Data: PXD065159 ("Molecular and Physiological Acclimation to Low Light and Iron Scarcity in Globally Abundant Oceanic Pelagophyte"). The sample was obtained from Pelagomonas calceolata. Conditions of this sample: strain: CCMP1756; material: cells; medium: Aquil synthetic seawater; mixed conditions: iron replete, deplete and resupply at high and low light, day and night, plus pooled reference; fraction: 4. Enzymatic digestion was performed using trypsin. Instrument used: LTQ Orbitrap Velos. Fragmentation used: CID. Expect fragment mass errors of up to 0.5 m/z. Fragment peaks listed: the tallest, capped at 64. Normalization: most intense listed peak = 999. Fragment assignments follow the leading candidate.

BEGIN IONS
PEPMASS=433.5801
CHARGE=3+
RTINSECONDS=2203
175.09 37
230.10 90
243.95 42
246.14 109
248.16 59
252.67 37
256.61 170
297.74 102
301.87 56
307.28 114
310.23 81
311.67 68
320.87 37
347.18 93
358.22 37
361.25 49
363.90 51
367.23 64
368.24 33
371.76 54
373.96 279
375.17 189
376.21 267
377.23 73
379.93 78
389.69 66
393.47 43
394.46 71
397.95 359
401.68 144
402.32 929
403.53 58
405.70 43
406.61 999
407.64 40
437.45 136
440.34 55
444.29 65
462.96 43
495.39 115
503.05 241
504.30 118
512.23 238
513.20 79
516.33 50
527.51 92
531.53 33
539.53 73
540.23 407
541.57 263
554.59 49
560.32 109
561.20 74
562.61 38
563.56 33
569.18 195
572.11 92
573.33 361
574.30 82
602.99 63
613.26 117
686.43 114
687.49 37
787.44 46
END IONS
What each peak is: y1 175.09 | y2 246.14 | y4++ 256.61 | y5++ 307.28 | y3 375.17 | b2 444.29 | y4 512.23 | y4 iso1 513.20 | b7++ 527.51 | b3 573.33 | b3 iso1 574.30 | y5 613.26 | b4 686.43 | b4 iso1 687.49 | b5 787.44
Shortlist:
- (tmt)-TIEITHEAR | confident
Molecular formula: C53[13C]4H96N15[15N]O18
Theoretical neutral mass: 1297.7193 Da
Mass error: -0.6 ppm
Cleavages seen: 7 of 8
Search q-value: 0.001
Observed mass: 1297.718 Da
Residues whose order the peaks leave open: T1-I2